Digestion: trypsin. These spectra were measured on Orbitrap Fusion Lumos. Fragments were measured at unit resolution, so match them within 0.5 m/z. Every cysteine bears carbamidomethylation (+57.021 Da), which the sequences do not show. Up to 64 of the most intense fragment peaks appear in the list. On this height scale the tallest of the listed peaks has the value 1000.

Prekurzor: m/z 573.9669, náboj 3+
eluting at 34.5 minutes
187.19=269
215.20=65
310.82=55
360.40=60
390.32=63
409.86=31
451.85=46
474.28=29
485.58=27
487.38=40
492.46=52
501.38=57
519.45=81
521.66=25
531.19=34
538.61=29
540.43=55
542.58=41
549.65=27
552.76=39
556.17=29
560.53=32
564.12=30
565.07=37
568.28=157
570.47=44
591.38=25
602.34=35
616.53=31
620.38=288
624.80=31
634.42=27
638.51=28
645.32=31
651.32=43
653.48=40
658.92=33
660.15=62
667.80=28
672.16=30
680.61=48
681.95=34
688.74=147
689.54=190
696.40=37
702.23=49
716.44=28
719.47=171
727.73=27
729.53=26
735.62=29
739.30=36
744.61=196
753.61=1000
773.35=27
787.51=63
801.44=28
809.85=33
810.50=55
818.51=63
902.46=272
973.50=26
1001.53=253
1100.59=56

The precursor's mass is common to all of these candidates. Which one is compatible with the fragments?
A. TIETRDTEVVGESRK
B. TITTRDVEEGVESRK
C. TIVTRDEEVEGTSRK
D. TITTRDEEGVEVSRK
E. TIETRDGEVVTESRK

Answer: E
Matched b and y fragment ions: 11 for A, 7 for B, 6 for C, 8 for D and 23 for E.

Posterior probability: 99%
Assignments:
m/z 753.61: y13 2+
m/z 620.38: y5
m/z 902.46: b8
m/z 187.19: a2
m/z 1001.53: b9
m/z 744.61: y13-H2O 2+
m/z 719.47: y6
m/z 568.28: precursor-H2O 3+
m/z 688.74: y12 2+
m/z 519.45: y4
m/z 215.20: b2
m/z 787.51: b14 2+
m/z 818.51: y7
m/z 390.32: y3
m/z 1100.59: b10
m/z 451.85: b8 2+
m/z 602.34: y5-H2O
m/z 409.86: y7 2+
m/z 474.28: y8 2+
m/z 638.51: y11 2+
m/z 716.44: b6
m/z 773.35: b7